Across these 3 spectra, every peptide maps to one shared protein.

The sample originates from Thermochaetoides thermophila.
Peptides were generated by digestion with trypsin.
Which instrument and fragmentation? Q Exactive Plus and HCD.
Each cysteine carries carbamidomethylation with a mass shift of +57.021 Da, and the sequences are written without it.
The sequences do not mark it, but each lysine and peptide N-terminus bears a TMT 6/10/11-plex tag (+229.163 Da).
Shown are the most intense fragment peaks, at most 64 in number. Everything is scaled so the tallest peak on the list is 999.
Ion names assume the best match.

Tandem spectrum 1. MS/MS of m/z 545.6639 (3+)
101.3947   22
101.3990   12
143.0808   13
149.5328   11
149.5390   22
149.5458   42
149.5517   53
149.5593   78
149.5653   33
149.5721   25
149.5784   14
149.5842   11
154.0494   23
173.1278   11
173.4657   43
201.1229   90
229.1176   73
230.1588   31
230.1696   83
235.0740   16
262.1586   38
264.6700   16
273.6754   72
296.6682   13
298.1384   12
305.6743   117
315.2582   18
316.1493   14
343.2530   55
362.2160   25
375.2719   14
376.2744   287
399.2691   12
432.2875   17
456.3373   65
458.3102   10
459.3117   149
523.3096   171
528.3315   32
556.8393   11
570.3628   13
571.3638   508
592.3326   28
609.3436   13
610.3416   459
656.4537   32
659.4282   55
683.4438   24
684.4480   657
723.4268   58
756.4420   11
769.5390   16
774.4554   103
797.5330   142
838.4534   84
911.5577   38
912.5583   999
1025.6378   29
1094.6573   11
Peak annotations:
912.5583 → b6
684.4480 → b4
571.3638 → b3
610.3416 → y3
376.2744 → y1
523.3096 → y2
459.3117 → y2-CH4SO
797.5330 → b5
305.6743 → y3^2
774.4554 → y5-CH4SO
201.1229 → int IS
838.4534 → y5
230.1696 → cleaved tag
229.1176 → int LD
273.6754 → y3-CH4SO^2
456.3373 → b2
723.4268 → y4
343.2530 → b1
659.4282 → y4-CH4SO
262.1586 → y2^2
656.4537 → a4
230.1588 → y2-CH4SO^2
1025.6378 → b7
592.3326 → y3-H2O
362.2160 → y4^2
315.2582 → a1
769.5390 → a5
235.0740 → int SM[Oxidation]
316.1493 → int DIS
296.6682 → y3-H2O^2
298.1384 → int DIS-H2O
1094.6573 → b8-H2O
173.1278 → int IS-CO
First choice: LLDLLDISM[Oxidation]K, 99%

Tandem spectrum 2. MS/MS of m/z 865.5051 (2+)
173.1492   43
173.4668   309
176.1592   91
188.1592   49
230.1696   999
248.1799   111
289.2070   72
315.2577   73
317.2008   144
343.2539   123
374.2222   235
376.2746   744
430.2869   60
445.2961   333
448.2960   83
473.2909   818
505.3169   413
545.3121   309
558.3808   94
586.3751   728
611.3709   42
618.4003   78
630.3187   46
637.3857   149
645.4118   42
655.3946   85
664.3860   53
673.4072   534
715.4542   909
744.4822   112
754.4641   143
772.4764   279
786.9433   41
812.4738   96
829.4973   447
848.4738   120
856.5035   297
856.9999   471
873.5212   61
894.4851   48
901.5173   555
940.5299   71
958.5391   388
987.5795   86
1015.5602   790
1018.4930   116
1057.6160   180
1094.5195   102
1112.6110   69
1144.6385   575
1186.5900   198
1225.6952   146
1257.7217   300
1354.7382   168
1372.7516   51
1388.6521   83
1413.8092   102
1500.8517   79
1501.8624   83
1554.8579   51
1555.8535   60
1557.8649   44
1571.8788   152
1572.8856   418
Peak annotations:
230.1696 → cleaved tag
715.4542 → y4
473.2909 → b3
1015.5602 → b8
376.2746 → y1
586.3751 → b4
1144.6385 → y8
901.5173 → b7
673.4072 → b5
856.9999 → precursor-NH3^2
829.4973 → y5
505.3169 → y2
958.5391 → y6
445.2961 → a3
1257.7217 → y9
856.5035 → precursor-H2O^2
772.4764 → b6
374.2222 → b2
1057.6160 → y7
1354.7382 → b11
1225.6952 → b10
317.2008 → b1
754.4641 → b6-H2O
744.4822 → a6
1413.8092 → y11
812.4738 → y5-NH3
558.3808 → a4
655.3946 → b5-H2O
618.4003 → y3
289.2070 → a1
940.5299 → y6-H2O
1112.6110 → b9
873.5212 → a7
645.4118 → a5
First choice: SGVISVENPIEK, 99%

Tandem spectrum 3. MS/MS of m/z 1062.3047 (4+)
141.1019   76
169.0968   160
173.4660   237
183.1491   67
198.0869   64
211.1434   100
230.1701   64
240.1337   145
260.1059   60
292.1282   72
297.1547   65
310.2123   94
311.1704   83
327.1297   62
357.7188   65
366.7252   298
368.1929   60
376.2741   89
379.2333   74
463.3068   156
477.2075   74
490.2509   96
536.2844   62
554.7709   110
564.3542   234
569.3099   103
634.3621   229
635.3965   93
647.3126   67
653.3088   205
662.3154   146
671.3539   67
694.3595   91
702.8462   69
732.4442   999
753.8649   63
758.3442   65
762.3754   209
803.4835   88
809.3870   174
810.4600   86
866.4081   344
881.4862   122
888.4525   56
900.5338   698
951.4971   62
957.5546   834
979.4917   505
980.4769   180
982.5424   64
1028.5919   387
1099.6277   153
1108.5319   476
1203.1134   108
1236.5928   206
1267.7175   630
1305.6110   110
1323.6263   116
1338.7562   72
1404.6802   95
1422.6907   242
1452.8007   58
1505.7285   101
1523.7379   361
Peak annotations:
732.4442 → y5
957.5546 → y8
900.5338 → y7
1267.7175 → y12
979.4917 → b7
1108.5319 → b8
1028.5919 → y9
1523.7379 → b12
866.4081 → b6
366.7252 → y5^2
1422.6907 → b11
564.3542 → y3
634.3621 → y12^2
1236.5928 → b9
809.3870 → b5
169.0968 → int AP
463.3068 → y2
1099.6277 → y10
240.1337 → int APA
1323.6263 → b10
1305.6110 → b10-H2O
569.3099 → int PLVCV
1505.7285 → b12-H2O
211.1434 → int PL
1404.6802 → b11-H2O
310.2123 → int PLV
635.3965 → y4
694.3595 → b4
376.2741 → y1
803.4835 → y6
311.1704 → int APAA
141.1019 → int AP-CO
477.2075 → int YQNA
292.1282 → int YQ
1338.7562 → y13
183.1491 → int PL-CO
357.7188 → y5-H2O^2
297.1547 → int AAGP
230.1701 → cleaved tag
951.4971 → a7
368.1929 → int PAAAG
260.1059 → int VC
1452.8007 → y14
First choice: VYSDDGLEQSVTPLVCVLQAVYQNAPAAAGPAPATSK, 99%

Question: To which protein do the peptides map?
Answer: Guanine nucleotide exchange factor synembryn-like protein (CTHT_0058870, G0SCZ0, Chaetomium thermophilum).

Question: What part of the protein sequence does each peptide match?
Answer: LLDLLDISMK (237-246), VYSDDGLEQSVTPLVCVLQAVYQNAPAAAGPAPATSK (247-283), SGVISVENPIEK (434-445).

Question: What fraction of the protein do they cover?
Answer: The peptides include 59 of the 463 residues of the protein (13%).